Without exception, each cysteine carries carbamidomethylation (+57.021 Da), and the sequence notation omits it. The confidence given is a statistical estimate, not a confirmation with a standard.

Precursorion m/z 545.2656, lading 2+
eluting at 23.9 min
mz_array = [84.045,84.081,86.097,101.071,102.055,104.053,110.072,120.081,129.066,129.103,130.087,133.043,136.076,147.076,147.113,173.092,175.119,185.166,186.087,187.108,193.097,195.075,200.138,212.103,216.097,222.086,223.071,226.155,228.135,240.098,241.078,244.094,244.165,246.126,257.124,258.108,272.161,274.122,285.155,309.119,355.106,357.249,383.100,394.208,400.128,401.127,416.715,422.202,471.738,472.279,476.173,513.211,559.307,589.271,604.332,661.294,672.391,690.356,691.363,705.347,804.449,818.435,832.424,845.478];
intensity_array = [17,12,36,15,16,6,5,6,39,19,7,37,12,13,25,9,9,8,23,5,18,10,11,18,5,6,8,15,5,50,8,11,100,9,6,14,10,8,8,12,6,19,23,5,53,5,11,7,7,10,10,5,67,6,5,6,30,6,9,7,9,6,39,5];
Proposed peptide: EQCLSDLPK
Confidence: 99%
Could also be: none in contention
Elemental formula: C45H76N12O17S; Precursor error: -0.5 ppm; Intensity explained: 62%; Backbone bonds with an ion: 7 of 8; Source protein: Cellulase (PSYICH_LOCUS15032, A0A9P0DDW4); Location: 187-195; Order taken from the database: E1-Q2
Ions assigned:
* 147.113 = y1
* 244.165 = y2
* 357.249 = y3
* 472.279 = y4
* 559.307 = y5
* 672.391 = y6
* 832.424 = y7
* 416.715 = y7^2+
* 258.108 = b2
* 129.103 = y1-H2O
* 130.087 = y1-NH3
* 226.155 = y2-H2O
* 471.738 = y8-H2O^2+
* 240.098 = b2-H2O
* 400.128 = b3-H2O
* 513.211 = b4-H2O
* 102.055 = a1
* 246.126 = int CL-CO
* 274.122 = int CL
* 84.045 = imm(E-H2O)
* 84.081 = imm(K-NH3)
* 86.097 = imm(L/I)
* 101.071 = imm(Q)
* 133.043 = imm(C(cam))

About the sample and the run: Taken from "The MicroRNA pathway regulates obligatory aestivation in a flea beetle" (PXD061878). Source species: Psylliodes chrysocephalus. Sample details: material: whole body, adult females (pool of 4). The protease used was trypsin. Fragment spectra were generated by HCD and measured on Q Exactive.